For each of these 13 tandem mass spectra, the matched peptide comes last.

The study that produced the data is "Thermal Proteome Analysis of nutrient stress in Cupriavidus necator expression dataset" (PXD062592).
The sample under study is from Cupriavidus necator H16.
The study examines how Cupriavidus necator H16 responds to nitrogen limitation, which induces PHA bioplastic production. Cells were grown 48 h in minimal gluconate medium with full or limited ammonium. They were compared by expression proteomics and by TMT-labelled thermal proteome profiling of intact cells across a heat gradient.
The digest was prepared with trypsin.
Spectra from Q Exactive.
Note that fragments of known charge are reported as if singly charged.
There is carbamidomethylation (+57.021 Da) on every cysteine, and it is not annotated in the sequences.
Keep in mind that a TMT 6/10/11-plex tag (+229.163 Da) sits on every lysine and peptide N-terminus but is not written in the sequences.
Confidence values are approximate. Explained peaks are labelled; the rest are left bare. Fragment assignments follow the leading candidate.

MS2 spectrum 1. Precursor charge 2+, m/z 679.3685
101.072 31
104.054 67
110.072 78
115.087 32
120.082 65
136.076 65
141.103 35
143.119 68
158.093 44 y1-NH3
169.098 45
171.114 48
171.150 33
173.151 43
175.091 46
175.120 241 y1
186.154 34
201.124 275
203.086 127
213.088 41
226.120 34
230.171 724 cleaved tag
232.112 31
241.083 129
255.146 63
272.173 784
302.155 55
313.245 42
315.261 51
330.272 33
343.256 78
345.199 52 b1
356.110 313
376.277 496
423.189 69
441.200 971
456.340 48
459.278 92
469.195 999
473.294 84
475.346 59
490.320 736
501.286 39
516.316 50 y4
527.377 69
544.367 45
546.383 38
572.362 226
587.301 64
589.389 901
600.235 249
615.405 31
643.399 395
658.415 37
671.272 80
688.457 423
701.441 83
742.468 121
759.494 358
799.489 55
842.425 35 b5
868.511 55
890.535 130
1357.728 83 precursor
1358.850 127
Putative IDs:
1. DWVPDLVER (very likely, 90%)
Modified residues: only the fixed ones; Matched intensity: 11%; From protein: methylmalonate-semialdehyde dehydrogenase (CoA acylating) (mmsA3, Q0K1Z2)

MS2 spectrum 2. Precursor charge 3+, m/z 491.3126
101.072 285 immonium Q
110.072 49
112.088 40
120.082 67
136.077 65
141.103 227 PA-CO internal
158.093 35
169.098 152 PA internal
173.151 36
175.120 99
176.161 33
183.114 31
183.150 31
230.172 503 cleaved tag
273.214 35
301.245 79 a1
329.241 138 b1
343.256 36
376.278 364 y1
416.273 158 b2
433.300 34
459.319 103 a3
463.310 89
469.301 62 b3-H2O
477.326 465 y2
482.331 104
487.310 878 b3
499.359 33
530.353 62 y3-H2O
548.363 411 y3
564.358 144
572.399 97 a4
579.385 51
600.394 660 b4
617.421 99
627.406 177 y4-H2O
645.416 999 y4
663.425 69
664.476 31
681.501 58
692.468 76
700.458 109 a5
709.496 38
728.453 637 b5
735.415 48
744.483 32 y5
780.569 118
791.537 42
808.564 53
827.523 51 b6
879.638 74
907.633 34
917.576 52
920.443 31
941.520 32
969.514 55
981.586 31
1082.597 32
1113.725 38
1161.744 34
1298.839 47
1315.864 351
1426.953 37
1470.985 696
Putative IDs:
1. VSAIQVPATK (near certain, 99%)
Modified residues: only the fixed ones; Matched intensity: 68%; From protein: DNA-binding protein (PHG287, Q7WX55)

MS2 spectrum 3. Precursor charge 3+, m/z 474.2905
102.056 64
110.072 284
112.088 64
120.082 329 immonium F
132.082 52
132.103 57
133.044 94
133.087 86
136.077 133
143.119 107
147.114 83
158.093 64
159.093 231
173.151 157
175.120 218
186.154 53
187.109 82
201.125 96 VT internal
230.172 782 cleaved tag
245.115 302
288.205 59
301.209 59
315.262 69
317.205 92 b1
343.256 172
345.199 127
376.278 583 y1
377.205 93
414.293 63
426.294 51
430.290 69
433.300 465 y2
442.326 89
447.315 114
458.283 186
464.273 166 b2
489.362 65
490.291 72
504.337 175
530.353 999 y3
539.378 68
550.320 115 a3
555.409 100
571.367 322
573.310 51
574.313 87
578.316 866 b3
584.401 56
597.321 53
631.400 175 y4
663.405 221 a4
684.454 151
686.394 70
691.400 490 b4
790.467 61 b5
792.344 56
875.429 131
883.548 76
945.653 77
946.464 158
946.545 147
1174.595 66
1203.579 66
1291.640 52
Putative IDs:
1. SFNLVTPGK (near certain, 99%)
Modified residues: only the fixed ones; Matched intensity: 50%; From protein: Inorganic pyrophosphatase (ppa, Q0KDM7)

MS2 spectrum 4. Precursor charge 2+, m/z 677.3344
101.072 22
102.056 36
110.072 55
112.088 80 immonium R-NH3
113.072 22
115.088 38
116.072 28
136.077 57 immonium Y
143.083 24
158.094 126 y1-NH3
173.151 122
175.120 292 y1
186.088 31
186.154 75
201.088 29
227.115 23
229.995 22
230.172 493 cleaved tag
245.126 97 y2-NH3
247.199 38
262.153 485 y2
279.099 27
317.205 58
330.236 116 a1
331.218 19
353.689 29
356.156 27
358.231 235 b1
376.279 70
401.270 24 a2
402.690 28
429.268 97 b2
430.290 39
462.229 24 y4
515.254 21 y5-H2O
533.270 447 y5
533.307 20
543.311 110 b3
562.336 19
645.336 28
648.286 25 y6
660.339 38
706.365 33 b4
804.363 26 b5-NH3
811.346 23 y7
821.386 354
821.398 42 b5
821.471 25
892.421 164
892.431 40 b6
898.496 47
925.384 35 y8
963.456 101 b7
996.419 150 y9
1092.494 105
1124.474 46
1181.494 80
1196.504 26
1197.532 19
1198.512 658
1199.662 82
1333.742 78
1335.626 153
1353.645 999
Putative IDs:
1. QANYDAAESR (near certain, 99%)
Modified residues: only the fixed ones; Matched intensity: 46%

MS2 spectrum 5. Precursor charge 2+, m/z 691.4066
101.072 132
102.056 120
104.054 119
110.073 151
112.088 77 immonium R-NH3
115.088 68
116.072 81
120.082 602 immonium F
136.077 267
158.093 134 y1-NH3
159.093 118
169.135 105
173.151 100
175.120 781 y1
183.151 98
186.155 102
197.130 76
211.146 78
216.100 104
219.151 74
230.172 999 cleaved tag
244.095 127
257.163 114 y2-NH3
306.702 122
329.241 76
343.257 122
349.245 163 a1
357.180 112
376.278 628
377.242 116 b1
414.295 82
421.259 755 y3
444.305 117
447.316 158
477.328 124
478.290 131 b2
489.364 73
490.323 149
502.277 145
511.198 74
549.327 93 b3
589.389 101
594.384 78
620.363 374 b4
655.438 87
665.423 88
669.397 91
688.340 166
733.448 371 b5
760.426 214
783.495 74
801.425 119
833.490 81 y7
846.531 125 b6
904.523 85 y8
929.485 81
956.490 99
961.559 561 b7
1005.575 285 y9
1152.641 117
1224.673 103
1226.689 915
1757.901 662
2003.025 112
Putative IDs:
1. FTAALLDFVR (near certain, 99%)
Modified residues: only the fixed ones; Matched intensity: 45%; From protein: 3-Oxoadipate enol-lactone hydrolase/4-carboxymuconolactone decarboxylase (pcaCD, Q0JYV4)

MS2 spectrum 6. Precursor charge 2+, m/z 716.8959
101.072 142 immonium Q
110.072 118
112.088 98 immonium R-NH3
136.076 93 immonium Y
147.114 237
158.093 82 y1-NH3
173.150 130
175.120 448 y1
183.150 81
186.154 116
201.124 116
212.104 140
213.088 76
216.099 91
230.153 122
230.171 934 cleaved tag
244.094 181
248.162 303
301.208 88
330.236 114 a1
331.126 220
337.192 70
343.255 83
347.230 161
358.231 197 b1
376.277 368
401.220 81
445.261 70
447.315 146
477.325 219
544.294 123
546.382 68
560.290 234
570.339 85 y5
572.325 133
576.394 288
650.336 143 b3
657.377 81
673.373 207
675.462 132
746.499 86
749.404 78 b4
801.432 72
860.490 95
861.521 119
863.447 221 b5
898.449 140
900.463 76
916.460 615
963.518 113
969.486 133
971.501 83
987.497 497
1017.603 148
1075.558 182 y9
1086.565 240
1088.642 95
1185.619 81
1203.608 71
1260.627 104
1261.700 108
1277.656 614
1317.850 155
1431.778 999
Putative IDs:
1. QYEVNPNLAR (very likely, 90%)
Modified residues: only the fixed ones; Matched intensity: 24%; From protein: Cation/multidrug efflux pump (acrB8, Q0K3P4)

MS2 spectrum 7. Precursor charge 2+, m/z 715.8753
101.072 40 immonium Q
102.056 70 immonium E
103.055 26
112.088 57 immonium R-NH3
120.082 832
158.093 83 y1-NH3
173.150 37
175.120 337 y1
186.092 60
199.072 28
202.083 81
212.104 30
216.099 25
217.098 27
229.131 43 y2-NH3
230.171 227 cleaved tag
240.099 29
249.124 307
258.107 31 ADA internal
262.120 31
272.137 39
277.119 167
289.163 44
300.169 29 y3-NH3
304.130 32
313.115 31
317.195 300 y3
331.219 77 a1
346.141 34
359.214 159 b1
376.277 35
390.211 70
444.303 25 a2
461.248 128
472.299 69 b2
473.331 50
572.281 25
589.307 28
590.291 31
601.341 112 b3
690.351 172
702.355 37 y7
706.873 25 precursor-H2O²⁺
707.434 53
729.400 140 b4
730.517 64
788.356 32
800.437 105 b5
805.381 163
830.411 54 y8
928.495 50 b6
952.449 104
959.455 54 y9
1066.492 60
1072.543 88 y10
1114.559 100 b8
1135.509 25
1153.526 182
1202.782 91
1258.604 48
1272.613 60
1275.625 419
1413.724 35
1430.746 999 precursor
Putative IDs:
1. ELEQAQADAAR (near certain, 99%)
Modified residues: only the fixed ones; Matched intensity: 47%; From protein: Cation/multidrug efflux system, mebrane-fusion component (acrA8, Q0K3P5)

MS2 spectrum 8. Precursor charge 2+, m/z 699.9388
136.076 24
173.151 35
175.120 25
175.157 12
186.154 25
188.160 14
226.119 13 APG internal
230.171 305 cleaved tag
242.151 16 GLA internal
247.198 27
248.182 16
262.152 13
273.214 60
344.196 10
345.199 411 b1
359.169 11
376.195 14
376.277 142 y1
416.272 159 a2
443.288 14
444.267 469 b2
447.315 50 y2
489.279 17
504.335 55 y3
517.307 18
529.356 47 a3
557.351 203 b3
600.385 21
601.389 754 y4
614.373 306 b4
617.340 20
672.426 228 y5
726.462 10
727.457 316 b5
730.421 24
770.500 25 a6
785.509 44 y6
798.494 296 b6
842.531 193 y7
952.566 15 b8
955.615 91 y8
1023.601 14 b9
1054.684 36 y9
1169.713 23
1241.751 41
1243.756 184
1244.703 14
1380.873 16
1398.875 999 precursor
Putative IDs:
1. DVIGLAPGAK (near certain, 99%)
Modified residues: only the fixed ones; Matched intensity: 88%; From protein: Malic enzyme (NADP) (maeB, Q0KCX7)

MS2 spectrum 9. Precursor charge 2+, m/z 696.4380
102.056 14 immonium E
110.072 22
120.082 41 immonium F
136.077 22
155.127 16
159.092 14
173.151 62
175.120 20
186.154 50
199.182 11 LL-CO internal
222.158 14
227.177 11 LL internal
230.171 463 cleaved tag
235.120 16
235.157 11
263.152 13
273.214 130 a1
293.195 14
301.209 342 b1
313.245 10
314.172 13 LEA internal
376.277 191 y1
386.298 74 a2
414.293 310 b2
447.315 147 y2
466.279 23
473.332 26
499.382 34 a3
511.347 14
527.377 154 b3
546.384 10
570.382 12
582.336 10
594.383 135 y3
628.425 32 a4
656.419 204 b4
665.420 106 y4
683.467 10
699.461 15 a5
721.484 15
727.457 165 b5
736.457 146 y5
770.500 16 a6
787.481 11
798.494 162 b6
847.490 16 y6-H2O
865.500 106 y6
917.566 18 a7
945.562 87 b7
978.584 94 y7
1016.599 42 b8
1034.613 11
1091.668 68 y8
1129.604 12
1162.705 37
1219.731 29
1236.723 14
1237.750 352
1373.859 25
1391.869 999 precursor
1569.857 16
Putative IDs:
1. ALLEAAFAK (near certain, 99%)
Modified residues: only the fixed ones; Matched intensity: 83%; From protein: 2-oxoglutarate dehydrogenase E1 component (odhA, Q59106)

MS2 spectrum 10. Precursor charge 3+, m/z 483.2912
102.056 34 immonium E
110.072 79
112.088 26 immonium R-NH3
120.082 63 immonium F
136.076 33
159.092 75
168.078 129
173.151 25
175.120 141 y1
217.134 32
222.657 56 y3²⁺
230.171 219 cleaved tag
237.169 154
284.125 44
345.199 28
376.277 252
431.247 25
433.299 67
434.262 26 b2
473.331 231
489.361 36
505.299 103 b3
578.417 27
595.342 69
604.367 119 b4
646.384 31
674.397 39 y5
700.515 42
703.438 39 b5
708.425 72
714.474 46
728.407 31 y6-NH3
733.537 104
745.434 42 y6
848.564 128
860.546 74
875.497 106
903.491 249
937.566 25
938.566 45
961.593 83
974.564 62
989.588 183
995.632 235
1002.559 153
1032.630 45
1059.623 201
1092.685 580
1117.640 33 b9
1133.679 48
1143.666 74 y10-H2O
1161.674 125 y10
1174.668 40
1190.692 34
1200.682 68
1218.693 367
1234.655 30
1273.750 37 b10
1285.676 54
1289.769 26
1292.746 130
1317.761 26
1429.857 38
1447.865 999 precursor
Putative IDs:
1. GFAVVATEIRR (very likely, 90%)
Modified residues: only the fixed ones; Matched intensity: 32%; From protein: Methyl-accepting chemotaxis protein (mcp, Q0JZJ8)

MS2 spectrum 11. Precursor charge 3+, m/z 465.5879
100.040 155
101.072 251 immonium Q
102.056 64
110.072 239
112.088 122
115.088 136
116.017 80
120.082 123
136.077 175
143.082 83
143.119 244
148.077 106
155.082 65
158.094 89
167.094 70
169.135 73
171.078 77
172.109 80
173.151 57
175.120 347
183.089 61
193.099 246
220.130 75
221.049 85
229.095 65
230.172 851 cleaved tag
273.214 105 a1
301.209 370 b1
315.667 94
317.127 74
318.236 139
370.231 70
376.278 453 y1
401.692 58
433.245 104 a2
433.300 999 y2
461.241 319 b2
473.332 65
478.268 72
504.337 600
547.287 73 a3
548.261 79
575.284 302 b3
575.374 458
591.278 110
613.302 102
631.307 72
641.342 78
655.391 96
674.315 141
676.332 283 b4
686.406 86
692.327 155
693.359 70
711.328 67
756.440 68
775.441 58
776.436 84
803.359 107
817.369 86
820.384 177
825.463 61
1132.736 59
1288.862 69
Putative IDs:
1. ACNTQASGK (very likely, 95%)
Modified residues: only the fixed ones; Matched intensity: 39%; From protein: Phosphate starvation-inducible protein PsiF (BJN34_02365, A0A1U9UKN7)

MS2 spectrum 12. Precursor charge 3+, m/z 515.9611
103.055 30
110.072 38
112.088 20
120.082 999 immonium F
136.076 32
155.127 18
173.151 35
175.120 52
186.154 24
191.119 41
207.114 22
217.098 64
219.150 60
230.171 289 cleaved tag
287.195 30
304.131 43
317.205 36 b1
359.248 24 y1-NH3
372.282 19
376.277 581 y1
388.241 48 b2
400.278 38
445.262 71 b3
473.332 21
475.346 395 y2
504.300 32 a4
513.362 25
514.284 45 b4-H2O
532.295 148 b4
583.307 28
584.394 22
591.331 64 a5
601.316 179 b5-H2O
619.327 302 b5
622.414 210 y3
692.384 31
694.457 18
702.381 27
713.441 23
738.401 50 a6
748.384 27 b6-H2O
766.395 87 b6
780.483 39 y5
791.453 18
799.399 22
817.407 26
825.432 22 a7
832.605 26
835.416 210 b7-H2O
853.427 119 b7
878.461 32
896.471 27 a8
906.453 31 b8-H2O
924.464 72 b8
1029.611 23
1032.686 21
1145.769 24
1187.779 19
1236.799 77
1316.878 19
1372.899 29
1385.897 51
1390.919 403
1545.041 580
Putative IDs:
1. SAGSSFSAFVK (near certain, 99%)
Modified residues: only the fixed ones; Matched intensity: 66%; From protein: Cell division coordinator CpoB (cpoB, Q0K7W7)

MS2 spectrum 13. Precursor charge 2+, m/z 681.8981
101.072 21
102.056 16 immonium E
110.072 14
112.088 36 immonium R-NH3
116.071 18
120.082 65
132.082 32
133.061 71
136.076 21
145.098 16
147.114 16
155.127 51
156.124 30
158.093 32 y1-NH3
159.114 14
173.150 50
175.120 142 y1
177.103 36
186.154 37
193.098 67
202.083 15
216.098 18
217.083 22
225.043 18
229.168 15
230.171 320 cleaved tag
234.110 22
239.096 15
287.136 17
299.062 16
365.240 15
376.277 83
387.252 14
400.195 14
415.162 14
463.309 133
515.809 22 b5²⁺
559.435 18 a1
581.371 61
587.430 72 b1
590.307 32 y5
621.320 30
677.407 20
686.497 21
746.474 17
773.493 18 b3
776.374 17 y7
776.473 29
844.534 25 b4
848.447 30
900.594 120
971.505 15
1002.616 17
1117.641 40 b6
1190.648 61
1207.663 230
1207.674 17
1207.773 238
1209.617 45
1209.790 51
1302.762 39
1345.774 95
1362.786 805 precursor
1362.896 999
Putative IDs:
1. KGEAWSAR (very likely, 90%)
Modified residues: only the fixed ones; Matched intensity: 34%; From protein: Argininosuccinate lyase (argH, Q0K7M0)